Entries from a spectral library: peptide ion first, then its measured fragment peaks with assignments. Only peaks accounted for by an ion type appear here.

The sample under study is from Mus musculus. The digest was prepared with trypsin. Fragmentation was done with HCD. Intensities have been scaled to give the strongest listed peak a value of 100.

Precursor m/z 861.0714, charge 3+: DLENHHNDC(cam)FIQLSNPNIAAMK
101.072, Intensität 21 imm. Q;
120.081, Intensität 59 imm. F;
129.102, Intensität 28 y1-H2O+;
130.086, Intensität 17 y1-NH3+;
133.043, Intensität 17 imm. C(cam);
147.113, Intensität 37 y1+;
201.123, Intensität 65 a2+;
212.103, Intensität 54 int NP;
214.155, Intensität 15 int IQ-CO;
229.118, Intensität 23 b2+;
242.149, Intensität 17 int IQ;
278.153, Intensität 20 y2+;
325.187, Intensität 31 int PNI;
349.190, Intensität 22 y3+;
396.224, Intensität 16 int PNIA;
420.227, Intensität 51 y4+;
467.261, Intensität 22 int PNIAA;
488.199, Intensität 37 b8++;
533.313, Intensität 30 y5+;
568.214, Intensität 100 b9++;
641.749, Intensität 51 b10++;
698.292, Intensität 9 b11++;
744.407, Intensität 79 y7+;
746.321, Intensität 9 b6+;
762.318, Intensität 18 b12++;
858.448, Intensität 23 y8+;
945.484, Intensität 49 y9+;
975.384, Intensität 14 b8+;
1058.564, Intensität 27 y10+;
1135.423, Intensität 28 b9+;
1169.587, Intensität 9 y11-NH3+;
1282.482, Intensität 16 b10+;
1395.564, Intensität 16 b11+
Match confidence: 0.99

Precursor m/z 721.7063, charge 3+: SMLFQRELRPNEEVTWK
120.081, Intensität 7 imm. F;
129.102, Intensität 42 y1-H2O+;
130.086, Intensität 47 y1-NH3+;
147.113, Intensität 44 y1+;
159.092, Intensität 100 imm. W;
191.085, Intensität 19 a2+;
219.080, Intensität 23 b2+;
316.166, Intensität 7 y2-NH3+;
332.164, Intensität 9 b3+;
333.192, Intensität 21 y2+;
434.240, Intensität 8 y3+;
470.188, Intensität 5 int PNEE;
751.383, Intensität 11 b12++;
815.904, Intensität 36 b13++;
816.406, Intensität 44 b13++ isotope;
864.439, Intensität 6 a7+;
865.440, Intensität 16 b14++;
892.436, Intensität 8 b7+;
906.957, Intensität 19 b15-H2O++;
907.458, Intensität 27 b15-H2O++ isotope;
915.963, Intensität 18 b15++;
916.464, Intensität 27 b15++ isotope;
1144.595, Intensität 6 b9-NH3+
Match confidence: 0.99

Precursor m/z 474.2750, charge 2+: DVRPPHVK
110.072, Intensität 43 imm. H;
129.102, Intensität 100 y1-H2O+;
130.086, Intensität 68 y1-NH3+;
147.113, Intensität 75 y1+;
187.108, Intensität 32 a2+;
246.181, Intensität 38 y2+;
351.687, Intensität 60 b6++;
371.203, Intensität 57 b3+;
416.761, Intensität 25 y7++;
468.255, Intensität 38 b4+;
577.343, Intensität 8 y5+;
674.371, Intensität 40 a6+;
702.368, Intensität 82 b6+
Match confidence: 0.98